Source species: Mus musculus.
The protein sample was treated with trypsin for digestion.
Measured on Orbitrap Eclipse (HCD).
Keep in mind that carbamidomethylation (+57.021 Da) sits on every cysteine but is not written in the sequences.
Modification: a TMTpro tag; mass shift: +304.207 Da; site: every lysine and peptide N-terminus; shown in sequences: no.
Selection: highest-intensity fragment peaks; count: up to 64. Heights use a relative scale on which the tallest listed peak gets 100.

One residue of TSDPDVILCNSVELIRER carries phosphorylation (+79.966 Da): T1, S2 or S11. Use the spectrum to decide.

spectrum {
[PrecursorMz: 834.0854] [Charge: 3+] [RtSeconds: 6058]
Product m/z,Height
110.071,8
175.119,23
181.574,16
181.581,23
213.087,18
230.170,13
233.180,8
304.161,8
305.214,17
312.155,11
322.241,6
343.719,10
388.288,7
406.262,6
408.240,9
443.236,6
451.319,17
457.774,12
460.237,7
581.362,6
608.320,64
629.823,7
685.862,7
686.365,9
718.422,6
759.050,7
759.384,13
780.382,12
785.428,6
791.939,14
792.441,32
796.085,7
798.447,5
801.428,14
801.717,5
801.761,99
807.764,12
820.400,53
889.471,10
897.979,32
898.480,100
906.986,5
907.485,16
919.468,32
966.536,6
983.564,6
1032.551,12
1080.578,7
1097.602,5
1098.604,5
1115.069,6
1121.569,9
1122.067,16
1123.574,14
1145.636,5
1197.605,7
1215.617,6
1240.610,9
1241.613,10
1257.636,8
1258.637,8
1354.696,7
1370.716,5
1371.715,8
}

TSDPDVILCNS[Phospho]VELIRER, with S11 as the site. It is S11, and not S2, that fits b3 at 608.320, b5 at 820.400 and b6 at 919.468. Checked against b3 at 608.320, b5 at 820.400 and b6 at 919.468: S11 fits, no fit for T1.

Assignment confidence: 99%
Assignments: y1 at 175.119; y2 at 304.161; cleaved tag at 305.214; PDV internal at 312.155; y5 2+ at 343.719; b1 at 406.262; y6 2+ at 408.240; y3-NH3 at 443.236; y7 2+ at 457.774; b3 at 608.320; y11-H3PO4 2+ at 685.862; y11-H3PO4 2+ iso1 at 686.365; y13-H3PO4 2+ at 791.939; y6-NH3 at 798.447; p-H3PO4 3+ at 801.428; b5 at 820.400; y15-H3PO4 2+ at 897.979; b6 at 919.468; y8-H3PO4 at 983.564; b7 at 1032.551; y9-H3PO4 at 1097.602; y9-H3PO4 iso1 at 1098.604; b8 at 1145.636; y10-H3PO4 at 1257.636; y10-H3PO4 iso1 at 1258.637; y11-H3PO4 at 1370.716; y11-H3PO4 iso1 at 1371.715